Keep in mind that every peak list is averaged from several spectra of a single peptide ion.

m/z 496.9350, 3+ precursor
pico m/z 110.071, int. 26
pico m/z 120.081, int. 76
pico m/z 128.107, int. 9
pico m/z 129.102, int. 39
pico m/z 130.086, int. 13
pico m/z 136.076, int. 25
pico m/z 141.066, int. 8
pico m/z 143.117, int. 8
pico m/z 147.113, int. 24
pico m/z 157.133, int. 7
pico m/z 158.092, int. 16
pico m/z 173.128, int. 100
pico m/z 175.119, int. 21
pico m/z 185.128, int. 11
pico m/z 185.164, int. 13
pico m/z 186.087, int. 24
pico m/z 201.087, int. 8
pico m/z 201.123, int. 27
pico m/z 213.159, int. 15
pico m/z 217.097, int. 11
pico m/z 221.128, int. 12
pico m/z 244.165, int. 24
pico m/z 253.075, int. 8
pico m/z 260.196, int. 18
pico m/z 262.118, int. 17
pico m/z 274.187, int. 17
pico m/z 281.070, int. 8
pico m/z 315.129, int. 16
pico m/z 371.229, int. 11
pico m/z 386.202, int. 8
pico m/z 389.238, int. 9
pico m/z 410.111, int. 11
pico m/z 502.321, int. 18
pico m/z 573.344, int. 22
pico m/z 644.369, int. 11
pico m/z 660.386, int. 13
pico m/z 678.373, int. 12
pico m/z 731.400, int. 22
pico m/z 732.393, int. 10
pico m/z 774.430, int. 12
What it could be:
  SINAEVTNSAIELK: 0.99
PTMs: none
Calculated monoisotopic mass: 1487.7831 Da
Matched intensity: 41%
Backbone bonds with an ion: 8 of 13
Protein: Endoribonuclease YicC (yicC, P23839)
Protein's organism: Escherichia coli
Order taken from the database: S1-I2, N3-A4, E5-T7, S9-A10
Assignments:
pico m/z 110.071, int. 26 unknown
pico m/z 120.081, int. 76 unknown
pico m/z 128.107, int. 9 unknown
pico m/z 129.102, int. 39 y1-H2O
pico m/z 130.086, int. 13 y1-NH3
pico m/z 136.076, int. 25 unknown
pico m/z 141.066, int. 8 unknown
pico m/z 143.117, int. 8 unknown
pico m/z 147.113, int. 24 y1
pico m/z 157.133, int. 7 unknown
pico m/z 158.092, int. 16 unknown
pico m/z 173.128, int. 100 a2
pico m/z 175.119, int. 21 unknown
pico m/z 185.128, int. 11 unknown
pico m/z 185.164, int. 13 unknown
pico m/z 186.087, int. 24 unknown
pico m/z 201.087, int. 8 unknown
pico m/z 201.123, int. 27 b2
pico m/z 213.159, int. 15 unknown
pico m/z 217.097, int. 11 unknown
pico m/z 221.128, int. 12 unknown
pico m/z 244.165, int. 24 unknown
pico m/z 253.075, int. 8 unknown
pico m/z 260.196, int. 18 y2
pico m/z 262.118, int. 17 unknown
pico m/z 274.187, int. 17 unknown
pico m/z 281.070, int. 8 unknown
pico m/z 315.129, int. 16 int(NAE)
pico m/z 371.229, int. 11 y3-H2O
pico m/z 386.202, int. 8 b4
pico m/z 389.238, int. 9 y3
pico m/z 410.111, int. 11 unknown
pico m/z 502.321, int. 18 y4
pico m/z 573.344, int. 22 unknown
pico m/z 644.369, int. 11 unknown
pico m/z 660.386, int. 13 y6
pico m/z 678.373, int. 12 unknown
pico m/z 731.400, int. 22 unknown
pico m/z 732.393, int. 10 unknown
pico m/z 774.430, int. 12 y7

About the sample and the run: The sample derives from Escherichia coli. Peptide fragmentation: HCD.